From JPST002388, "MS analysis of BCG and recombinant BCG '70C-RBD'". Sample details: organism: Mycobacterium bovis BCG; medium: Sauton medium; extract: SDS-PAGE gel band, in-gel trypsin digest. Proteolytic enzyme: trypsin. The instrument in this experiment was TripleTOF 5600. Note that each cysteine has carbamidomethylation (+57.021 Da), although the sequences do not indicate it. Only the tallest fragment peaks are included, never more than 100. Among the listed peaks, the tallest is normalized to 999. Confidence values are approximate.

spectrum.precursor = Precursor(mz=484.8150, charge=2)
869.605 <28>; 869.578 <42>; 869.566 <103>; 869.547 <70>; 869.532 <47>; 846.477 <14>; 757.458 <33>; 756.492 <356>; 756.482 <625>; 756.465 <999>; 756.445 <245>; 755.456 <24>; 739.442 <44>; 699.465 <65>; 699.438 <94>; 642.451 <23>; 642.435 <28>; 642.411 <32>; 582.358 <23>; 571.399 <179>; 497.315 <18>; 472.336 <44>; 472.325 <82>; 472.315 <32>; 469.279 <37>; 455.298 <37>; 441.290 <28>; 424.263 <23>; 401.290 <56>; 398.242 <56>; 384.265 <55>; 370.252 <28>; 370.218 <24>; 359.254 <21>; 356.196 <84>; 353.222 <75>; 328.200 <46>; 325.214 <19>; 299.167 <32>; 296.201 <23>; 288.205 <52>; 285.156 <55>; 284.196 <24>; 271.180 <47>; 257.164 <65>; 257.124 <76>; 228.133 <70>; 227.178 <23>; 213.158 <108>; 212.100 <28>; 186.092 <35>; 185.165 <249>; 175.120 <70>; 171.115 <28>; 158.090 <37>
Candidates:
  VLGGAVALLR: 0.99
Theoretical neutral mass: 967.6179 Da
Share of listed intensity explained: 50%
Bonds covered: 9 of 9
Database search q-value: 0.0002
Measured neutral mass: 967.615 Da
Residues the ladder does not order: none
Fragment annotation:
mz,ion
175.120,y(1) +R
288.205,y(2) +L
401.290,y(3) +L
472.325,y(4) +A
571.399,y(5) +V
642.435,y(6) +A
699.438,y(7) +G
756.465,y(8) +G
869.566,y(9) +L
213.158,b(2) +VL
398.242,b(5) +GGA
497.315,b(6) +V
158.090,y(1)-NH3
271.180,y(2)-NH3
384.265,y(3)-NH3
455.298,y(4)-NH3
739.442,y(8)-NH3
185.165,a(2)
171.115,int LG
227.178,int LL
284.196,int VAL
285.156,int GGAV